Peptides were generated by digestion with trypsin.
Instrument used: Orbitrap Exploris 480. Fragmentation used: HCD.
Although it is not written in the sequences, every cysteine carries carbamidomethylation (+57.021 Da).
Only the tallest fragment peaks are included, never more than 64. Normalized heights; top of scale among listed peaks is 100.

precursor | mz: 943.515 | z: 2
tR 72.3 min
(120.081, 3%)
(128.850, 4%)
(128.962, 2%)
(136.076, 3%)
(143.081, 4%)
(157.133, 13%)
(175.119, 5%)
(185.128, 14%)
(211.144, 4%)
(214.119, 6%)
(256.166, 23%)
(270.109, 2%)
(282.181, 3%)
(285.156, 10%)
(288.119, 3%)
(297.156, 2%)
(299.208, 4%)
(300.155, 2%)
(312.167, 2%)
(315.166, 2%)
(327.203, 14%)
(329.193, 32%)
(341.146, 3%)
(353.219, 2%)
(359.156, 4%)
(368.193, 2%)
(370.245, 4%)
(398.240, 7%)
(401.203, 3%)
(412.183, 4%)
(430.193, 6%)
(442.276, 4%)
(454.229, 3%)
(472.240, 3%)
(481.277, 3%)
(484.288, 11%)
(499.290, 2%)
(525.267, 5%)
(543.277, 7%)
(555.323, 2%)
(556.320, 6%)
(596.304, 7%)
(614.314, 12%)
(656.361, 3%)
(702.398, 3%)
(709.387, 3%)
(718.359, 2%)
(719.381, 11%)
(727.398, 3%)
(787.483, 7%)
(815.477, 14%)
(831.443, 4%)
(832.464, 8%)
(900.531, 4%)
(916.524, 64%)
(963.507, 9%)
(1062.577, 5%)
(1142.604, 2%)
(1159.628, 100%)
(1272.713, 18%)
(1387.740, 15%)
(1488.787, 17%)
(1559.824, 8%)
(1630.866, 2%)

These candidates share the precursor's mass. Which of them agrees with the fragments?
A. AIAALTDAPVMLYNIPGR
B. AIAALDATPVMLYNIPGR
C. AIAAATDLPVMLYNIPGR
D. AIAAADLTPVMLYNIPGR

AIAAATDLPVMLYNIPGR (C). Matched fragment ions of the b and y series: 16 for A, 16 for B, 21 for C and 17 for D.

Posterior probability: 0.99
Fragment matches: 136.076 (Imm-Y), 143.081 (AA internal), 157.133 (a2), 175.119 (y1), 185.128 (b2), 211.144 (LP internal), 214.119 (AAA internal), 256.166 (b3), 270.109 (ATD-H2O internal), 288.119 (ATD internal), 299.208 (a4), 312.167 (y3-NH3), 315.166 (AAAT internal), 327.203 (b4), 329.193 (y3), 359.156 (AATD internal), 370.245 (a5), 398.240 (b5), 401.203 (ATDL internal), 442.276 (y4), 481.277 (b6-H2O), 499.290 (b6), 556.320 (y5), 596.304 (b7-H2O), 614.314 (b7), 709.387 (b8-H2O), 718.359 (PVMLYN internal), 719.381 (y6), 727.398 (b8), 832.464 (y7), 963.507 (y8), 1062.577 (y9), 1142.604 (y10-NH3), 1159.628 (y10), 1272.713 (y11), 1387.740 (y12), 1488.787 (y13), 1559.824 (y14), 1630.866 (y15)